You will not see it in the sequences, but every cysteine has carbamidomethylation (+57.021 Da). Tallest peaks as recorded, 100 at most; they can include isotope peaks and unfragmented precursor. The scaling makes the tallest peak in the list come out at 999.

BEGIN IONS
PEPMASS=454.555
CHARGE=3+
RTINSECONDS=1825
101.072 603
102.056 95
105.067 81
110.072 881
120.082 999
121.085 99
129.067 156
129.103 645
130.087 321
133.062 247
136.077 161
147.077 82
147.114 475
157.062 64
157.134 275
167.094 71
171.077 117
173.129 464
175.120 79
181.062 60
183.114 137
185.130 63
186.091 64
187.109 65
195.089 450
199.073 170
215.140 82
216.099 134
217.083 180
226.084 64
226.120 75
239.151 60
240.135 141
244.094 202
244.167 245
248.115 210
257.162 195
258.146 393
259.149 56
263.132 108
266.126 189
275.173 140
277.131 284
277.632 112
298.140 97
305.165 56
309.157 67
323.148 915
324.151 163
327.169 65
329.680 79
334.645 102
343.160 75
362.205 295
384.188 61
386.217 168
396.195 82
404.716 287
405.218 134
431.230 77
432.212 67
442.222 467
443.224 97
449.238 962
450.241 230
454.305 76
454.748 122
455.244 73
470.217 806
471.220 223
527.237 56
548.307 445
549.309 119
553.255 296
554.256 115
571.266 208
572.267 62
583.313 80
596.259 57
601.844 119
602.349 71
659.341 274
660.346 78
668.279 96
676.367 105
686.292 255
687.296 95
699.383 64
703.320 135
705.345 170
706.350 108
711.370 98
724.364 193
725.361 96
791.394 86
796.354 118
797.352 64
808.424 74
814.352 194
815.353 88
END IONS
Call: HGAGFTDQVSSQK
ID confidence: 0.99
PTMs: none | Calculated mass: 1360.6371 Da | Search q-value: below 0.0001 | Protein: Eisosome protein 1 (EIS1, A0A1D8PJ10) | Organism: Candida albicans | Order not fixed by the main ion series: H1-G2
Ion assignments: 120.082 immonium F, 449.238 y4, 323.148 b4, 110.072 immonium H, 470.217 b5, 129.103 y1-H2O, 101.072 immonium Q, 147.114 y1, 442.222 a5, 195.089 b2, 548.307 y5, 258.146 y2-NH3, 130.087 y1-NH3, 553.255 b6-H2O, 362.205 y3, 277.131 b6-H2O²⁺, 659.341 y6-NH3, 686.292 b7, 450.241 y4 isotope, 471.220 b5 isotope, 248.115 b3-H2O, 571.266 b6, 244.094 int. DQ, 257.162 y2-H2O, 814.352 b8, 266.126 b3, 217.083 int. TD, 199.073 int. TD-H2O, 324.151 b4 isotope, 129.067 int. GA, 275.173 y2, 216.099 int. SQ, 549.309 y5 isotope, 554.256 b6-H2O isotope, 277.632 b6-H2O²⁺ isotope, 676.367 y6, 334.645 b7-H2O²⁺, 121.085 immonium F isotope, 443.224 a5 isotope, 668.279 b7-H2O, 687.296 b7 isotope, 815.353 b8 isotope, 791.394 y7, 329.680 y6-H2O²⁺, 660.346 y6-NH3 isotope, 431.230 y4-H2O, 343.160 int. DQV, 167.094 a2, 432.212 y4-NH3, 187.109 int. VS, 572.267 b6 isotope, 259.149 y2-NH3 isotope

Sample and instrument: The sample comes from Candida albicans. Sample details: material: isolated mitochondria; extract: FASP trypsin digest. Proteins were proteolysed with trypsin. Data were collected with HCD fragmentation on LTQ Orbitrap Elite.